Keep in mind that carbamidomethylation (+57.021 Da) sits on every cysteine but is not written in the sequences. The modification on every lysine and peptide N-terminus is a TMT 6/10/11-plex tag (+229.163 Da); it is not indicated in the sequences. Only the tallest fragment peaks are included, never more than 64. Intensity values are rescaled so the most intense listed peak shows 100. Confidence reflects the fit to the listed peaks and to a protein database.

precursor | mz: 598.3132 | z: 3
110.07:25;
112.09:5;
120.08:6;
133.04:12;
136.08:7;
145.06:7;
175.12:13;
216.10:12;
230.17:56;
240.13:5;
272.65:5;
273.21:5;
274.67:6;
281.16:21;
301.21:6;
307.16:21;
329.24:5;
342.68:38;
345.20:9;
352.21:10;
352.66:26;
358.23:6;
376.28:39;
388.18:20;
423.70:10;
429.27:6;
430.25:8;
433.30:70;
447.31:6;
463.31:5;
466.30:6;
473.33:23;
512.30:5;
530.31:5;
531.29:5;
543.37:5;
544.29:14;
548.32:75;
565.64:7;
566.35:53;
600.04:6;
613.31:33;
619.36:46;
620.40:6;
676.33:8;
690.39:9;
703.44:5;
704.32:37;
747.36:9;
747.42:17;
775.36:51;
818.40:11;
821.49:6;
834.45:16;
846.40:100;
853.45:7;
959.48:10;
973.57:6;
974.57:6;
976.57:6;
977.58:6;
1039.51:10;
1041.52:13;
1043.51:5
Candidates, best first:
1. AENCAALSGAAN(+0.98)GK (confident, 99%)
Elemental formula: C68[13C]8H127N19[15N]2O26S
Explained intensity: 58%
Bond coverage: 13 of 13
Labelled peaks:
- 133.04: imm. C(cam)
- 145.06: internal SG
- 216.10: internal SGA
- 230.17: whole tag
- 273.21: a1
- 274.67: y3²⁺
- 301.21: b1
- 376.28: y1
- 430.25: b2
- 433.30: y2
- 530.31: y3-H2O
- 531.29: y3-NH3
- 544.29: b3
- 548.32: y3
- 619.36: y4
- 676.33: a4
- 690.39: y5
- 704.32: b4
- 747.36: a5
- 747.42: y6
- 775.36: b5
- 818.40: a6
- 834.45: y7
- 846.40: b6
- 959.48: b7

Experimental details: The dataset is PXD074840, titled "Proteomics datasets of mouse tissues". Species: Mus musculus. Proteolysis: trypsin. Instrument: Orbitrap Exploris 240; fragmentation: HCD.